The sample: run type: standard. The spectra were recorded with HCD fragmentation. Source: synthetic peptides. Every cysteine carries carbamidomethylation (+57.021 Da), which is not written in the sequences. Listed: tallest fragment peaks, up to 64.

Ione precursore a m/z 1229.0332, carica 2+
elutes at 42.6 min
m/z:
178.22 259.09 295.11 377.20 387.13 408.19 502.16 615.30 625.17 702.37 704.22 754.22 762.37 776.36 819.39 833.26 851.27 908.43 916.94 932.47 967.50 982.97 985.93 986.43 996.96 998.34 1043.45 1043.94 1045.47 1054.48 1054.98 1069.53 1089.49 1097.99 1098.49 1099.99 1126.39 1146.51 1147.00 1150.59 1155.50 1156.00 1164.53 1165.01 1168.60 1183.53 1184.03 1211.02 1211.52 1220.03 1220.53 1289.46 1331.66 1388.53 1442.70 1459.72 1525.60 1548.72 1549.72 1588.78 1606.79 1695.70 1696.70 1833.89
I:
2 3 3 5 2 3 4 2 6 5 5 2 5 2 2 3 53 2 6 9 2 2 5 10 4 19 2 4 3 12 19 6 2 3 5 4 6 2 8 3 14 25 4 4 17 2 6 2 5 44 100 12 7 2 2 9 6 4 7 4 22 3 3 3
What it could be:
1. EEIDKFGIHVYQFPECDSDE 99%
Modified residues: only the fixed ones; Chemical formula: C108H153N25O39S; Explained intensity: 87%; Backbone bonds with an ion: 18 of 19; Measured neutral mass: 2456.052 Da
Explained peaks: 259.09: b2+, 387.13: PEC internal, 502.16: PECD internal, 615.30: b5+, 625.17: y5+, 704.22: PECDSD internal, 754.22: y6+, 762.37: b6+, 819.39: b7+, 833.26: y7-H2O+, 851.27: y7+, 908.43: b15-NH3++, 916.94: b15++, 932.47: b8+, 985.93: y16++, 986.43: y16++ 13C, 996.96: b16++, 998.34: y8+, 1043.45: y17++, 1043.94: y17++ 13C, 1045.47: b17-H2O++, 1054.48: b17++, 1054.98: b17++ 13C, 1069.53: b9+, 1097.99: b18++, 1098.49: b18++ 13C, 1099.99: y18++, 1126.39: y9+, 1146.51: b19-H2O++, 1150.59: b10-H2O+, 1155.50: b19++, 1156.00: y19-NH3++, 1168.60: b10+, 1220.03: prec-H2O++, 1220.53: prec-NH3++, 1289.46: y10+, 1331.66: b11+, 1388.53: y11+, 1442.70: b12-NH3+, 1459.72: b12+, 1525.60: y12+, 1588.78: b13-H2O+, 1606.79: b13+, 1695.70: y14+, 1696.70: y14+ 13C